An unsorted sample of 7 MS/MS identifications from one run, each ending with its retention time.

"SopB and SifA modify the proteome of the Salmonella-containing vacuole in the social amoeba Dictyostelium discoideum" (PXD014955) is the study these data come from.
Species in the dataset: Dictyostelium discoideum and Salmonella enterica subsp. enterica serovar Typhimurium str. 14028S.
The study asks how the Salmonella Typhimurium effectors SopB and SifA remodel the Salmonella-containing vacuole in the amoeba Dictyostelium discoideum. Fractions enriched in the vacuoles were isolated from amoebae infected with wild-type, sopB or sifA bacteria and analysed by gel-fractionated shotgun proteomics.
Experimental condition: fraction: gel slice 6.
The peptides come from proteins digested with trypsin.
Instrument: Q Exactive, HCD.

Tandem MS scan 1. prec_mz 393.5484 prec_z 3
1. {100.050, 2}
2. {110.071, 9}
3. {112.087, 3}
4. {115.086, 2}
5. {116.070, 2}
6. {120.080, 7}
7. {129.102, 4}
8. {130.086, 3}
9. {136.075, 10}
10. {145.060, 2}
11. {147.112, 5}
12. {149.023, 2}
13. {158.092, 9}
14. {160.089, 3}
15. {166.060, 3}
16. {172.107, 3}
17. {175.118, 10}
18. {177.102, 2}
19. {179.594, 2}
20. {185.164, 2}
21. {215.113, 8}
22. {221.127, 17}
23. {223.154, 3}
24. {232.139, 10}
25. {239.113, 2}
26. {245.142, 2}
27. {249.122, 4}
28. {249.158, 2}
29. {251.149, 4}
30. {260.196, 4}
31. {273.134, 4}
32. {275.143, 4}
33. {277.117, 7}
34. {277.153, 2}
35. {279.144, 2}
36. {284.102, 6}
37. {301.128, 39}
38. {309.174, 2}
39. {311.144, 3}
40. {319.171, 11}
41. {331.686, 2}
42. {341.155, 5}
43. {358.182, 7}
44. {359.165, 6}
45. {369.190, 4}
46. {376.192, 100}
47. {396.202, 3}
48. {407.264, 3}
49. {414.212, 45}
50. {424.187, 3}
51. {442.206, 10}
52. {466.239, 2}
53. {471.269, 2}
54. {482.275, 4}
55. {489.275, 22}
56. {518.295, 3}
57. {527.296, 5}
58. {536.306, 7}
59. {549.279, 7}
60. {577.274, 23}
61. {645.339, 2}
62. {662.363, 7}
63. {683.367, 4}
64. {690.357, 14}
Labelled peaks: 175.118 = y1 +R | 232.139 = y2 +G | 319.171 = y3 +S | 160.089 = y3^2 | 376.192 = y4 +G | 489.275 = y5 +L | 245.142 = y5^2 | 301.128 = b2 +YH | 414.212 = b3 +I | 577.274 = b4 +Y | 690.357 = b5 +L | 158.092 = y1-17 | 215.113 = y2-17 | 358.182 = y4-18 | 359.165 = y4-17 | 179.594 = y4-18^2 | 471.269 = y5-18 | 396.202 = b3-18 | 273.134 = a2 | 549.279 = a4 | 662.363 = a5 | 145.060 = internal-GS | 223.154 = internal-HI-28 | 249.158 = internal-IY-28 | 251.149 = internal-HI | 277.153 = internal-IY | 527.296 = internal-HIYL | 110.071 = immonium H | 112.087 = immonium R-17 | 136.075 = immonium Y
Possible peptides:
1. YHIYLLGSGR, probability 0.99
RT: 12.5 min

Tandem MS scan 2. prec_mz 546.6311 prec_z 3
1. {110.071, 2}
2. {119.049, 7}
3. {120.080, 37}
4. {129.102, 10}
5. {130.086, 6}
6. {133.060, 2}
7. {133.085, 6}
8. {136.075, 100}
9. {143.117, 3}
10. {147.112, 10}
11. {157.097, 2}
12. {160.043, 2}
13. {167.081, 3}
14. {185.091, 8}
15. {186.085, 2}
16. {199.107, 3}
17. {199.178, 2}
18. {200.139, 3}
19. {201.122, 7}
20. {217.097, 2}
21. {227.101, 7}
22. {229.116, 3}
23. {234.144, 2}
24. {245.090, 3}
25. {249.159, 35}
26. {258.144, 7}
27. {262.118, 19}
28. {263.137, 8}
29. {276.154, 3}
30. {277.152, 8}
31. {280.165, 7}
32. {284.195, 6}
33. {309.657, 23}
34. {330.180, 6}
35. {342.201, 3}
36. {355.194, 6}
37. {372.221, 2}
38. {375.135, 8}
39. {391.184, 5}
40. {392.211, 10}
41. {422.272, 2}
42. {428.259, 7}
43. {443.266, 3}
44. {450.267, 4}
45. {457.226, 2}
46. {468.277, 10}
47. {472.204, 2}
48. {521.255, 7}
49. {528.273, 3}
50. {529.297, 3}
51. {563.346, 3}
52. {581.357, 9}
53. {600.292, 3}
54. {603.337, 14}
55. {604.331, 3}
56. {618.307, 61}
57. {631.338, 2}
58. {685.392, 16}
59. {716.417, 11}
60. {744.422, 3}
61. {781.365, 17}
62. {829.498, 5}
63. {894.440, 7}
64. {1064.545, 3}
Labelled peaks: 147.112 = y1 +K | 234.144 = y2 +S | 392.211 = y4 +GT | 521.255 = y5 +E | 618.307 = y6 +P | 309.657 = y6^2 | 781.365 = y7 +Y | 391.184 = y7^2 | 894.440 = y8 +L | 1064.545 = y10 +GL | 277.152 = b2 +LY | 631.338 = b6 | 744.422 = b7 +L | 129.102 = y1-18 | 130.086 = y1-17 | 600.292 = y6-18 | 249.159 = a2 | 157.097 = internal-PS-28 | 167.081 = internal-PS-18 | 185.091 = internal-PS | 199.107 = internal-PE-28 | 201.122 = internal-SL | 227.101 = internal-PE | 258.144 = internal-SLG | 284.195 = internal-LGL | 355.194 = internal-PSLG | 468.277 = internal-PSLGL | 472.204 = internal-PEGTS | 581.357 = internal-PSLGLL | 136.075 = immonium Y
Possible peptides:
1. LYPSLGLLYPEGTSK, probability 0.99
RT: 18.4 min

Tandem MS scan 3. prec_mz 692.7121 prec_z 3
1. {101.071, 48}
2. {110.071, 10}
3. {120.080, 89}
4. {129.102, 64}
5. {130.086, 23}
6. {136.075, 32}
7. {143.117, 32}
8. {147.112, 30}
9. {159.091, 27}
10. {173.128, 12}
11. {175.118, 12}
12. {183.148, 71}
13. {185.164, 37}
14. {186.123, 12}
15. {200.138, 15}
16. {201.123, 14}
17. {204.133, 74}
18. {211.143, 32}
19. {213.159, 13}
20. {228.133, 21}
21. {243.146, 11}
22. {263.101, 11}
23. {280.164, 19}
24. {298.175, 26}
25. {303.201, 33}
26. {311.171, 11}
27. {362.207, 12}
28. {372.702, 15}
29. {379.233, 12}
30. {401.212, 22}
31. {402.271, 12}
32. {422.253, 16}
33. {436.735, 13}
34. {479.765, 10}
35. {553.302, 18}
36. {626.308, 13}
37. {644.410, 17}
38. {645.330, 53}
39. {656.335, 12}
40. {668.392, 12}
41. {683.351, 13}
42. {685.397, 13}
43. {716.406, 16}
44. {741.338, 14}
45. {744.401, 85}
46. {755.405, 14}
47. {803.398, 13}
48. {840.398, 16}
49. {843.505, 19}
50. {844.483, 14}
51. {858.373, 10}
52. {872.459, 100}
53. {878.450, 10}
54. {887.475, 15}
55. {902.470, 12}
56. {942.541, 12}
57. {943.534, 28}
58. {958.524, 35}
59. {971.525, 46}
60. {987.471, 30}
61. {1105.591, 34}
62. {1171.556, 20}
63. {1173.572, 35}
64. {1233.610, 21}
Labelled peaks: 147.112 = y1 +K | 204.133 = y2 +G | 303.201 = y3 +V | 402.271 = y4 +V | 644.410 = y6 +NK | 843.505 = y8 +AQ | 422.253 = y8^2 | 958.524 = y9 +D | 479.765 = y9^2 | 1105.591 = y10 +F | 553.302 = y10^2 | 716.406 = y13^2 +VQV | 401.212 = b3 +[Acetyl]-TTR | 645.330 = b5 +PF | 744.401 = b6 +V | 372.702 = b6^2 | 872.459 = b7 +Q | 436.735 = b7^2 | 971.525 = b8 +V | 1233.610 = b10 +FD | 887.475 = b15^2 | 129.102 = y1-18 | 130.086 = y1-17 | 186.123 = y2-18 | 878.450 = b15-18^2 | 943.534 = a8 | 200.138 = internal-VQ-28 | 228.133 = internal-VQ | 243.146 = internal-NK | 263.101 = internal-FD | 101.071 = immonium Q | 120.080 = immonium F
Possible peptides:
1. [Acetyl]-TTRPFVQVFDAQNKVVGK, probability 0.99
RT: 15.0 min

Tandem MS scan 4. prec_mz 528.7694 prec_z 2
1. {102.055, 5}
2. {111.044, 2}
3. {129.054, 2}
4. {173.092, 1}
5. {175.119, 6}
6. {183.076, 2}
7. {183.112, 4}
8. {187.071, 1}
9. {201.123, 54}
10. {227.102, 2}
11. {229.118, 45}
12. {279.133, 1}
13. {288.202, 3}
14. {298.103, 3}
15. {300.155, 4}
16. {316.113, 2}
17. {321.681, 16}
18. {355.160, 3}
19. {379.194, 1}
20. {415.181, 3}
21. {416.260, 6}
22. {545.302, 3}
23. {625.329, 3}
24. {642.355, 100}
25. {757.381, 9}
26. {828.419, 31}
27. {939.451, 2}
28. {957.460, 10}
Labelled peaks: 175.119 = y1 +R | 288.202 = y2 +L | 416.260 = y3 +Q | 545.302 = y4 +E | 642.355 = y5 +P | 321.681 = y5^2 | 757.381 = y6 +D | 379.194 = y6^2 | 828.419 = y7 +A | 957.460 = y8 +E | 229.118 = b2 +VE | 300.155 = b3 +A | 415.181 = b4 +D | 625.329 = y5-17 | 939.451 = y8-18 | 201.123 = a2 | 187.071 = internal-AD | 227.102 = internal-PE | 298.103 = internal-EAD-18 | 316.113 = internal-EAD | 355.160 = internal-PEQ | 102.055 = immonium E
Possible peptides:
1. VEADPEQLR, probability 0.99
RT: 8.4 min

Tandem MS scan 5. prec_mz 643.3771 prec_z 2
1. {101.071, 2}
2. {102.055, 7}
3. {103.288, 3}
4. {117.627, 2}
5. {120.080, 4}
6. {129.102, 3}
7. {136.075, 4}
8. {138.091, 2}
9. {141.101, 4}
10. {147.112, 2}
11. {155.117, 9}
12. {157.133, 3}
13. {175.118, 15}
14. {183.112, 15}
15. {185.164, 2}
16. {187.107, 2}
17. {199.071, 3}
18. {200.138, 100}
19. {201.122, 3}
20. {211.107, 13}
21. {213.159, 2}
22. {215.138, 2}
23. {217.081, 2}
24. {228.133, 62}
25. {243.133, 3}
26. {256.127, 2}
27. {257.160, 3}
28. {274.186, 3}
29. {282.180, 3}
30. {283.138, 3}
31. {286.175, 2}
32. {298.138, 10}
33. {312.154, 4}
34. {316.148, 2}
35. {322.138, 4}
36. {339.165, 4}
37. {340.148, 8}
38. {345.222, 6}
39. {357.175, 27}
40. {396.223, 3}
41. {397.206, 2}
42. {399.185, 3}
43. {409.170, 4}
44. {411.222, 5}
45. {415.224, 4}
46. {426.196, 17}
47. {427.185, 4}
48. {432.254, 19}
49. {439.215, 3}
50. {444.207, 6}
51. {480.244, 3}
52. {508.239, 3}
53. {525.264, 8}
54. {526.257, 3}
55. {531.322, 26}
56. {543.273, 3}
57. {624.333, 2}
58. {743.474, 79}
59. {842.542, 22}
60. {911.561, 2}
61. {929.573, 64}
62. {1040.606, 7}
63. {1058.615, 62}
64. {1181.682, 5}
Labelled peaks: 175.118 = y1 +R | 274.186 = y2 +V | 345.222 = y3 +A | 432.254 = y4 +S | 531.322 = y5 +V | 743.474 = y7 +VI | 842.542 = y8 +V | 929.573 = y9 +S | 1058.615 = y10 +E | 228.133 = b2 +NL | 357.175 = b3 +E | 444.207 = b4 +S | 543.273 = b5 +V | 257.160 = y2-17 | 415.224 = y4-17 | 911.561 = y9-18 | 1040.606 = y10-18 | 211.107 = b2-17 | 339.165 = b3-18 | 340.148 = b3-17 | 426.196 = b4-18 | 427.185 = b4-17 | 525.264 = b5-18 | 624.333 = b6-18 | 200.138 = a2 | 185.164 = internal-VI-28 | 187.107 = internal-SV | 199.071 = internal-ES-18 | 213.159 = internal-VI | 215.138 = internal-LE-28 | 217.081 = internal-ES | 243.133 = internal-LE | 286.175 = internal-SVV | 298.138 = internal-ESV-18 | 316.148 = internal-ESV | 102.055 = immonium E
Possible peptides:
1. NLESVVIVSAVR, probability 0.99
RT: 15.4 min

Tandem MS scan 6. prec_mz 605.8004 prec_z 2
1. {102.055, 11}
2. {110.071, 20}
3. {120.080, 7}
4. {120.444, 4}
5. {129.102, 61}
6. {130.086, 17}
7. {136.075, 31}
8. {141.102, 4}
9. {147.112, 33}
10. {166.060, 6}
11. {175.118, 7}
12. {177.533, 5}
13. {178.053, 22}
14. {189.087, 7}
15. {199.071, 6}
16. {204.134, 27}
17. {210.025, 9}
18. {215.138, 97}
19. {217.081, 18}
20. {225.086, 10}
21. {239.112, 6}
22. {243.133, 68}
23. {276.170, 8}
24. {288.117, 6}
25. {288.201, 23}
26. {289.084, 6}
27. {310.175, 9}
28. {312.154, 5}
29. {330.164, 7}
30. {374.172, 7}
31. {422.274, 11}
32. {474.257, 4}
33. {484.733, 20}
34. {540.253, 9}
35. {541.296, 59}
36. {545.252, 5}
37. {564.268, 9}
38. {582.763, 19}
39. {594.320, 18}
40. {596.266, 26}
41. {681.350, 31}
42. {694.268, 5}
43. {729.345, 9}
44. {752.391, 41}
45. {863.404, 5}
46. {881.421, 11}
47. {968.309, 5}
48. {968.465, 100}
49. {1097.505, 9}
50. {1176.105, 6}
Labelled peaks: 147.112 = y1 +K | 422.274 = y3 +FK | 594.320 = y5 +GD | 681.350 = y6 +S | 752.391 = y7 +A | 881.421 = y8 +E | 968.465 = y9 +S | 484.733 = y9^2 | 1097.505 = y10 +E | 243.133 = b2 +LE | 330.164 = b3 +S | 129.102 = y1-18 | 130.086 = y1-17 | 540.253 = y10-18^2 | 312.154 = b3-18 | 215.138 = a2 | 189.087 = internal-ES-28 | 199.071 = internal-ES-18 | 217.081 = internal-ES | 276.170 = internal-FK | 288.117 = internal-SEA | 102.055 = immonium E | 120.080 = immonium F
Possible peptides:
1. LESEASGDFKK, probability 0.99
RT: 4.4 min

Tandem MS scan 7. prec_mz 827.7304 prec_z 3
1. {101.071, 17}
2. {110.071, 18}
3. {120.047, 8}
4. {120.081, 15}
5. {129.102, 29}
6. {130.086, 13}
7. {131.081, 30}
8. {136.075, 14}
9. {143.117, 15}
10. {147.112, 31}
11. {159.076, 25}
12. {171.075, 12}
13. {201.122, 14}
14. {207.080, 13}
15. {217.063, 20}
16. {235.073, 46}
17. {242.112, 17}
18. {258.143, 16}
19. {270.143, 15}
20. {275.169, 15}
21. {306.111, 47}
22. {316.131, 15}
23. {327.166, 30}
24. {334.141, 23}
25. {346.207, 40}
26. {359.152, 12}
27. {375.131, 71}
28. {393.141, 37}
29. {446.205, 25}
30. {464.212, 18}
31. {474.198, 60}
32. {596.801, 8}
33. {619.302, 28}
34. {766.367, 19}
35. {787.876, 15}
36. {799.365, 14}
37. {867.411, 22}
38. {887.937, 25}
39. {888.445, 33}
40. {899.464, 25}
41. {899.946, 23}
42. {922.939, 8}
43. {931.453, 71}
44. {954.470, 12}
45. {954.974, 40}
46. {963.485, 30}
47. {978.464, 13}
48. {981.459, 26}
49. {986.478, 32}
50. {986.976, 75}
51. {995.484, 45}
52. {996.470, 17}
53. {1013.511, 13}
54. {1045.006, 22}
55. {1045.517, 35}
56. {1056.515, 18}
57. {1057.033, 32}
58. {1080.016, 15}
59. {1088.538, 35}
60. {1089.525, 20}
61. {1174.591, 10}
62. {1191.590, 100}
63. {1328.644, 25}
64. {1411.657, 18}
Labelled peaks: 147.112 = y1 +K | 275.169 = y2 +Q | 346.207 = y3 +A | 619.302 = y6 +GTD | 766.367 = y7 +F | 867.411 = y8 +T | 981.459 = y9 +N | 1191.590 = y11 +PI | 1328.644 = y12 +H | 787.876 = y14^2 +VM[Oxidation] | 887.937 = y16^2 +SL | 931.453 = y17^2 +S | 995.484 = y18^2 +Q | 1045.006 = y19^2 +V | 1088.538 = y20^2 +S | 159.076 = b2 +SA | 306.111 = b3 +M[Oxidation] | 393.141 = b4 +S | 129.102 = y1-18 | 130.086 = y1-17 | 258.143 = y2-17 | 963.485 = y18-64^2 | 986.478 = y18-18^2 | 986.976 = y18-17^2 | 1080.016 = y20-17^2 | 242.112 = b3-64 | 375.131 = b4-18 | 474.198 = b5-18 | 1089.525 = b11-64 | 799.365 = b15-17^2 | 922.939 = b17-18^2 | 131.081 = a2 | 201.122 = internal-SL | 207.080 = internal-M[Oxidation]S-28 | 217.063 = internal-M[Oxidation]S-18 | 235.073 = internal-M[Oxidation]S | 316.131 = internal-M[Oxidation]SV-18 | 334.141 = internal-M[Oxidation]SV | 101.071 = immonium Q | 110.071 = immonium H | 120.081 = immonium F | 888.445 = y16^2 iso1 | 1045.517 = y19^2 iso1
Possible peptides:
1. SAM[Oxidation]SVQSSLVM[Oxidation]HPINTFGTDAQK, probability 0.99
RT: 12.8 min